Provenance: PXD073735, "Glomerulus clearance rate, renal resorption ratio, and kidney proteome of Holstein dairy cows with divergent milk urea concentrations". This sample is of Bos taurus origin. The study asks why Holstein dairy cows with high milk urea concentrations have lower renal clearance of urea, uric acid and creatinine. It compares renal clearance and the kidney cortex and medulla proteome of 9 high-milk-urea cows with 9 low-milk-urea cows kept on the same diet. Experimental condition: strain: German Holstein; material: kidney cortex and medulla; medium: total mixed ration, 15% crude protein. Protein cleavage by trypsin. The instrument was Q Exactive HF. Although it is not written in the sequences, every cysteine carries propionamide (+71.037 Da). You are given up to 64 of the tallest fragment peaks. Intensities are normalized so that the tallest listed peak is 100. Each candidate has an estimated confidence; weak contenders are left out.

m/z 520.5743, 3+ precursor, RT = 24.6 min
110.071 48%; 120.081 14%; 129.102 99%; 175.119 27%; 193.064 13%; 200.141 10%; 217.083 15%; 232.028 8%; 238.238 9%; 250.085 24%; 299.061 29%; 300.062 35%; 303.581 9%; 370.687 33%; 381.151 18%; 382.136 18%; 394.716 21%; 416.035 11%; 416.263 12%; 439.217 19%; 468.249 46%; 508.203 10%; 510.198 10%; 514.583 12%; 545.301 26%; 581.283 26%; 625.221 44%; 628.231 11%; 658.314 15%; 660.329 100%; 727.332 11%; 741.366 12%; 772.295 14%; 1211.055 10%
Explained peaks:
175.119  y1
416.263  y3
545.301  y4
660.329  y5
394.716  y6++
468.249  y7++
658.314  y10++
439.217  y10+++
382.136  b3
510.198  b4
625.221  b5
772.295  b6
508.203  b8++
581.283  y9-NH3++
217.083  a2
381.151  internal-HQD
110.071  H immonium
120.081  F immonium
Peptide: DEHQDFKDEQLR (near certain)
Chemical formula: C65H98N20O25
Theoretical neutral mass: 1558.7012 Da
Precursor mass error: -0.1 ppm
Share of listed intensity explained: 59%
Bonds covered: 9 of 11
From protein: Small ribosomal subunit protein mS33 (MRPS33, P82926)
Neutral mass: 1558.701 Da
Order not shown by the fragments: D1-E2, Q10-L11